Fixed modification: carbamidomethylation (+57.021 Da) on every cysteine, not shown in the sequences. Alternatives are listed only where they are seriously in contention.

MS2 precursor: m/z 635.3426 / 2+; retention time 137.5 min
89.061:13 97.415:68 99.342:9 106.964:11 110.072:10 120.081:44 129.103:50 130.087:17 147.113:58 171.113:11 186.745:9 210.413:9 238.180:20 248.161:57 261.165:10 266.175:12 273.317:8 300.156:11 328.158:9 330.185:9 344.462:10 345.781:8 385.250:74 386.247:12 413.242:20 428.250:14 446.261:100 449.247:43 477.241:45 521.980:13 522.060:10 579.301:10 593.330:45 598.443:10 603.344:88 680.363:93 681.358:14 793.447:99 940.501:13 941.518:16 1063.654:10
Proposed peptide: (+42.01)-RMFLSFPTTK
ID confidence: very likely, 90%
Formula: C59H92N14O15S | Theoretical neutral mass: 1268.6587 Da | Mass error: +9.4 ppm | Matched intensity: 49% | From protein: Hemoglobin subunit alpha (HBA1, P69905) | Position in protein: 32-41 | Protein's organism: Homo sapiens | Observed mass: 1268.671 Da | Order taken from the database: R1-F3, P7-T8
Labelled peaks:
89.061 13 unknown
97.415 68 unknown
99.342 9 unknown
106.964 11 unknown
110.072 10 unknown
120.081 44 F immonium
129.103 50 y1-H2O
130.087 17 y1-NH3
147.113 58 y1
171.113 11 unknown
186.745 9 unknown
210.413 9 unknown
238.180 20 unknown
248.161 57 y2
261.165 10 unknown
266.175 12 unknown
273.317 8 unknown
300.156 11 int(PTT)
328.158 9 unknown
330.185 9 unknown
344.462 10 unknown
345.781 8 unknown
385.250 74 unknown
386.247 12 unknown
413.242 20 unknown
428.250 14 y4-H2O
446.261 100 y4
449.247 43 unknown
477.241 45 unknown
521.980 13 unknown
522.060 10 unknown
579.301 10 unknown
593.330 45 y5
598.443 10 unknown
603.344 88 unknown
680.363 93 y6
681.358 14 unknown
793.447 99 y7
940.501 13 unknown
941.518 16 unknown
1063.654 10 unknown

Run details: The sample derives from Homo sapiens. Experimental condition: material: cord blood-derived erythroid cells; fraction: SCX fraction 4; method: Q Exactive, label-free. Frag. method: HCD.